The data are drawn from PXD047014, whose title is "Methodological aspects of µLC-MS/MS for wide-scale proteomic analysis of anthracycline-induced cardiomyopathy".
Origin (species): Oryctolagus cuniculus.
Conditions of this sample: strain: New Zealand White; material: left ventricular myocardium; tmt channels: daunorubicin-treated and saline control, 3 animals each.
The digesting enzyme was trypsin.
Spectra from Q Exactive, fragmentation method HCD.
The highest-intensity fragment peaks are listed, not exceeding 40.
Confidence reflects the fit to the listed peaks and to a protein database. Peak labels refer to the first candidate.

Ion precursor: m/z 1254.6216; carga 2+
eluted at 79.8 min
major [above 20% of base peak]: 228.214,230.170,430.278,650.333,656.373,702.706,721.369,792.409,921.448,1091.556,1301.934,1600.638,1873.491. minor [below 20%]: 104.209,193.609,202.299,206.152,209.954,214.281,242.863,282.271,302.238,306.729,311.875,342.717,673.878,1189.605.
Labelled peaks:
430.278: y_4+
656.373: y_6+
650.333: b_4+
721.369: b_5+
792.409: b_6+
921.448: b_7+
1091.556: b_9+
230.170: whole tag
Top candidate: [+229.1629]-SGFEAAEVAWPYAEDPEALAR [90%]
Modifications: a TMT 6/10/11-plex tag on the N-terminus; Formula: C111[13C]4H167N26[15N]O36; Monoisotopic mass: 2507.2172 Da; Error: +4.6 ppm; Bonds covered: 7 of 20; Protein match: Putative hydroxypyruvate isomerase (HYI, A0A5F9CFC8); Location: 34-54; Neutral mass: 2507.229 Da